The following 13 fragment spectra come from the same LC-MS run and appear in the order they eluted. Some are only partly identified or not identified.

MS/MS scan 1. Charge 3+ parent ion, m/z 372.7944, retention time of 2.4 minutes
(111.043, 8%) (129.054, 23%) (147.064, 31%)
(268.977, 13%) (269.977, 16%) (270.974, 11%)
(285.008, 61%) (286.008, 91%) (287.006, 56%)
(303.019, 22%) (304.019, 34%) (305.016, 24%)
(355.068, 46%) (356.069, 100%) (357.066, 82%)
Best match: unknown

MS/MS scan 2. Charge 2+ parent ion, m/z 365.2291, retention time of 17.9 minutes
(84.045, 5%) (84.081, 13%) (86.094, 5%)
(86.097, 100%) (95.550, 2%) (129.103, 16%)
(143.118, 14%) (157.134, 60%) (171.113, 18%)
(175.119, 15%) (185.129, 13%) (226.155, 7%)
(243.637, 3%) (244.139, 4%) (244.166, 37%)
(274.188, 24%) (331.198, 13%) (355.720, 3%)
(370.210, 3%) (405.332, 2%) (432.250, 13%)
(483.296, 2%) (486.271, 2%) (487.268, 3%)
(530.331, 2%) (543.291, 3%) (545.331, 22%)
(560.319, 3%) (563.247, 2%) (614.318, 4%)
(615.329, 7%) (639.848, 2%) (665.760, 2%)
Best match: ALITSPK, likely, 75%
Assigned peaks:
84.081 → imm K-NH3
86.097 → imm L/I
129.103 → y1-H2O+
157.134 → a2+
185.129 → b2+
226.155 → y2-H2O+
244.166 → y2+
331.198 → y3+
432.250 → y4+
545.331 → y5+

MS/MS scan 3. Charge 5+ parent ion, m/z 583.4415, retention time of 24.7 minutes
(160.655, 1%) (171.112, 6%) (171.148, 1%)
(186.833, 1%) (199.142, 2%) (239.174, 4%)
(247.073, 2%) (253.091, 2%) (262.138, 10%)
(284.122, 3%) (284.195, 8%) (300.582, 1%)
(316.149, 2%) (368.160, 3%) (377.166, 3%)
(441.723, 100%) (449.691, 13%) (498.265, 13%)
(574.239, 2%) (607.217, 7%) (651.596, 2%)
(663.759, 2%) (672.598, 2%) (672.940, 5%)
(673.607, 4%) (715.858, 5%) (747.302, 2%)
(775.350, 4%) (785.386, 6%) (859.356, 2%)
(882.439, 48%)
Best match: not identified

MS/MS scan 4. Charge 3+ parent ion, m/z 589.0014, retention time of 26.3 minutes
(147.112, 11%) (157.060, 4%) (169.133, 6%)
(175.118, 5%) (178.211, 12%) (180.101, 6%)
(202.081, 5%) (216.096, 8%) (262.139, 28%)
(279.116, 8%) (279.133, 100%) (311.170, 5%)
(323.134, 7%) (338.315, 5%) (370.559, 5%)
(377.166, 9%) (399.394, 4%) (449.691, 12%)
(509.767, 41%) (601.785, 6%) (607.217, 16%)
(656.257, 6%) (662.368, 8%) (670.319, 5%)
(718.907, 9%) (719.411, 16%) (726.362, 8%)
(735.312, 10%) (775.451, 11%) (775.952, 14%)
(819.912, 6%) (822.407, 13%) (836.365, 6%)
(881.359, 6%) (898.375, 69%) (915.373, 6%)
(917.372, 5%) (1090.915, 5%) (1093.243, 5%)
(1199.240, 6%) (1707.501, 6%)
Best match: NTLIGRGC[Carbamidomethyl]VLGAHAVVK, probable, 85%
Formula: C76H133N25O21S; Mass error: -0.3 ppm; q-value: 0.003; Protein: Hexapeptide transferase family protein (MSMEI_1024, I7FB24)
Assigned peaks:
147.112 → y1+
216.096 → b2+
311.170 → b3-H2O+
662.368 → y13++
718.907 → y14++
775.451 → y15++
775.952 → y15++ M+1

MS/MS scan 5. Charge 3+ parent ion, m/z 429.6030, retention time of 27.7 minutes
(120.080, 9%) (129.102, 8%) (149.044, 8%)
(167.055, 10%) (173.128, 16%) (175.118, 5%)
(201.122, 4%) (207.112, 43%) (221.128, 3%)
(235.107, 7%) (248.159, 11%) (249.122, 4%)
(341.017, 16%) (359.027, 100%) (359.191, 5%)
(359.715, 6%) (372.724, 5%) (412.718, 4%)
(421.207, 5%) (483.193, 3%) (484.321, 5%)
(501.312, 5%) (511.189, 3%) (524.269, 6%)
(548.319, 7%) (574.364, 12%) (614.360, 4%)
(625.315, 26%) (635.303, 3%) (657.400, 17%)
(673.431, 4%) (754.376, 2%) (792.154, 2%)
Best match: KSVWLVSAIKR, possible, 55%
Assigned peaks:
175.118 → y1+
574.364 → y5+
614.360 → b5+
673.431 → y6+

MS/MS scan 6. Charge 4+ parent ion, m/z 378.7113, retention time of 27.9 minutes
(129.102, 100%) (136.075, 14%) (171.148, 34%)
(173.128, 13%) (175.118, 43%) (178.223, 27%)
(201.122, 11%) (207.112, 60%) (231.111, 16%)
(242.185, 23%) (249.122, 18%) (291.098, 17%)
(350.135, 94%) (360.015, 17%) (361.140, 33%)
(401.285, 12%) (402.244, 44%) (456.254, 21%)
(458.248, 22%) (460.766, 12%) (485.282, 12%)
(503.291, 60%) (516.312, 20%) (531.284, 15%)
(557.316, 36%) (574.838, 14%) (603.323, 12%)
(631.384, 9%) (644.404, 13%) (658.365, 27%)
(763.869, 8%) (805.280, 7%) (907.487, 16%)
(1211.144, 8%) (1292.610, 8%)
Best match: SFELKEFKTGAVR, confident, 98%
Formula: C69H110N18O20; Mass error: +1.1 ppm; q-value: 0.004; Protein: Phospholipid/glycerol acyltransferase (MSMEI_6240, I7GFR2)
Assigned peaks:
175.118 → y1+
207.112 → a2+
402.244 → y4+
485.282 → y5-H2O+
503.291 → y5+
574.838 → y10++
631.384 → y6+
907.487 → y8+

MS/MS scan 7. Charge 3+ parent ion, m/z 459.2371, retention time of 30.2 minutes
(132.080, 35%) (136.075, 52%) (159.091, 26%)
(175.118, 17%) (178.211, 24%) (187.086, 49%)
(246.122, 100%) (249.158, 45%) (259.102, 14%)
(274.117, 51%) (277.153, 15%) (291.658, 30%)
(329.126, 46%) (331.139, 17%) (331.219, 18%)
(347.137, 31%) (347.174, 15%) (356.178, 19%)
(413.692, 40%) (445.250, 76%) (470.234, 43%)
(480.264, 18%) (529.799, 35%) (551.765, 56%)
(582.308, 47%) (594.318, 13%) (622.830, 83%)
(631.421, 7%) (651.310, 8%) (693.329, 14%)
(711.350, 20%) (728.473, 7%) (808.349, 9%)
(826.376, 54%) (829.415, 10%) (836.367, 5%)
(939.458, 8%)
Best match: MGEVLTGELDRR, probable, 95%
Formula: C56H98N18O20S; Mass error: -2.2 ppm; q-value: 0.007; Protein: FtsK domain-containing protein (MSMEI_0062, I7G2E5)
Assigned peaks:
175.118 → y1+
331.219 → y2+
480.264 → y8++
529.799 → y9++
594.318 → y10++
622.830 → y11++
829.415 → y7-NH3+
Likely co-fragmented peptide: SWYLDEHGVNR (3+), giving b2+ 274.117, y4+ 445.250, y5+ 582.308, y6+ 711.350, y7+ 826.376, y8+ 939.458

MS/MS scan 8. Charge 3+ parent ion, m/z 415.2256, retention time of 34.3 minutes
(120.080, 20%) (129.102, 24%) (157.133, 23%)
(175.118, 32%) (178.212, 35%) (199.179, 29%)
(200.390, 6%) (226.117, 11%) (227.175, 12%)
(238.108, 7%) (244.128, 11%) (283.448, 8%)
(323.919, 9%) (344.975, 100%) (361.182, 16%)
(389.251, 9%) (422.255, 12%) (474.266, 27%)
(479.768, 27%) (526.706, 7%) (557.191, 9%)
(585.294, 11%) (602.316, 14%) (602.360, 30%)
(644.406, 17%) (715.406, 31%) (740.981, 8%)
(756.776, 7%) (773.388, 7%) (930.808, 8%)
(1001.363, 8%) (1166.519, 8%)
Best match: not identified

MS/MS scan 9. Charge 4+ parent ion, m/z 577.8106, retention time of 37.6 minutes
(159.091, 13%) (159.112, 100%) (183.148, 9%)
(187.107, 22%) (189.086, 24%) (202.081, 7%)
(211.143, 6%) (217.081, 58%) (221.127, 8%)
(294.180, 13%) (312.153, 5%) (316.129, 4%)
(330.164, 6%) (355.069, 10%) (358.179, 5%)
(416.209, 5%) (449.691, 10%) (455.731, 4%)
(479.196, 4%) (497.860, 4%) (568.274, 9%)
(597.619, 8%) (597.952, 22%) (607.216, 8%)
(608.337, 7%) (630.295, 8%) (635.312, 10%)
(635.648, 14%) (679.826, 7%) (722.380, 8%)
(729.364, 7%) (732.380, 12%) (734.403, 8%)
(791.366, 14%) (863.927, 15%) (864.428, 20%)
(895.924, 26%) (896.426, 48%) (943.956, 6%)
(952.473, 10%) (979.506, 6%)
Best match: no reliable match

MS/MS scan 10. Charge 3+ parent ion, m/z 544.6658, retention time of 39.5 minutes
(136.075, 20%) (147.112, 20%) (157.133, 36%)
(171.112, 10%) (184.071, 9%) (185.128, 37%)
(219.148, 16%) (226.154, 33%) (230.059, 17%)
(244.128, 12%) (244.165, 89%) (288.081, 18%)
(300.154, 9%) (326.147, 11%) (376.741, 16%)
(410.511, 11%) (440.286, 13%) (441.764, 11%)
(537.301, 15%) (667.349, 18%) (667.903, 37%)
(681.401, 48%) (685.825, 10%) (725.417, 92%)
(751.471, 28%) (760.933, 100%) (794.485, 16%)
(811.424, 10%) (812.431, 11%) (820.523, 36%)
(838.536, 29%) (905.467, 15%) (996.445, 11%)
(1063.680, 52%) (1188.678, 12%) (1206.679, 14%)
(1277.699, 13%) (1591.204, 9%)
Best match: SALRPGVLSPTLPVPK, probable, 90%
Formula: C75H130N20O20; Mass error: -0.9 ppm; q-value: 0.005; Protein: Methionine aminopeptidase (map, I7FJS2)
Assigned peaks:
147.112 → y1+
226.154 → y2-H2O+
244.165 → y2+
440.286 → y4+
681.401 → b7+
751.471 → y7+
794.485 → b8+
Likely co-fragmented peptide: IADGDVPKPILTGIPK (3+), giving b2+ 185.128, b3+ 300.154, y8+ 838.536, y10+ 1063.680, b13+ 1277.699

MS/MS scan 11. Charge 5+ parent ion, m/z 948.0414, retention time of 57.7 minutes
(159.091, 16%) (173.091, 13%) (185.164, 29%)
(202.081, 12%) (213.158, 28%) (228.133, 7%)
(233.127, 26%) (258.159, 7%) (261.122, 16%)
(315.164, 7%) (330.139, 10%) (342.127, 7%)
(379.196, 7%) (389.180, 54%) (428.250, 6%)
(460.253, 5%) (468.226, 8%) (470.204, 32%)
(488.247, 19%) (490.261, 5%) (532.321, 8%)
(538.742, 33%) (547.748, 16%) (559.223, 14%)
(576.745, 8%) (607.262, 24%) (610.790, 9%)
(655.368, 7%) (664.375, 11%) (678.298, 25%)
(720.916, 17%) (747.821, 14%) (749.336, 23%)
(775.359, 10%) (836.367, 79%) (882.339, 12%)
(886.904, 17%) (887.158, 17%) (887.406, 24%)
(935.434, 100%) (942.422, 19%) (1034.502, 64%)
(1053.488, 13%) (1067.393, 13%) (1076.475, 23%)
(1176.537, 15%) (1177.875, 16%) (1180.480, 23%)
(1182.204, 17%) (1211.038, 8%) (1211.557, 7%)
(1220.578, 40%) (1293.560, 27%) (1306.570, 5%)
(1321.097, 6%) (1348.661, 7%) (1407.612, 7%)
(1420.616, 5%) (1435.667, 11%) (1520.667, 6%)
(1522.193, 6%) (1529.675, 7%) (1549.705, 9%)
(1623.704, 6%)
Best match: no confident match

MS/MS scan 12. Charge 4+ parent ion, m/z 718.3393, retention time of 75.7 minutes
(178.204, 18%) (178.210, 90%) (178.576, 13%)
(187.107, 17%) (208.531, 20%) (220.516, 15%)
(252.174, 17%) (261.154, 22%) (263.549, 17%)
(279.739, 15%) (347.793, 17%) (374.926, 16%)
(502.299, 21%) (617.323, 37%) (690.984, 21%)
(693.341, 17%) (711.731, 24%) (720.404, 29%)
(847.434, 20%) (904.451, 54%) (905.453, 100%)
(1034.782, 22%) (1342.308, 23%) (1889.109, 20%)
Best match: unassigned

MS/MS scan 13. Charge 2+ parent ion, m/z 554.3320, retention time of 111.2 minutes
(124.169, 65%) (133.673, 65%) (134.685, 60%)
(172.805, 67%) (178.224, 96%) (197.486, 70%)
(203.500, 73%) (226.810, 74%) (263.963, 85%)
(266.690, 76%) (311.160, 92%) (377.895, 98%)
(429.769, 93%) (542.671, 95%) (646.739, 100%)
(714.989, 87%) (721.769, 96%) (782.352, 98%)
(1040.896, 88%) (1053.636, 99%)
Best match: unidentified

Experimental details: Sample organism: Mycolicibacterium smegmatis. Recorded for this sample: material: cells; genotype: ApeB-FLAG; treatment: anhydrotetracycline induction; dose: 10 ng/mL anhydrotetracycline; time: stationary phase (24 h); medium: Middlebrook 7H9 with 0.2% glycerol and 0.05% Tween 80; extract: anti-FLAG immunoprecipitation eluate. Peptides were generated by digestion with trypsin. MS/MS on Orbitrap Fusion Lumos, fragmentation by HCD.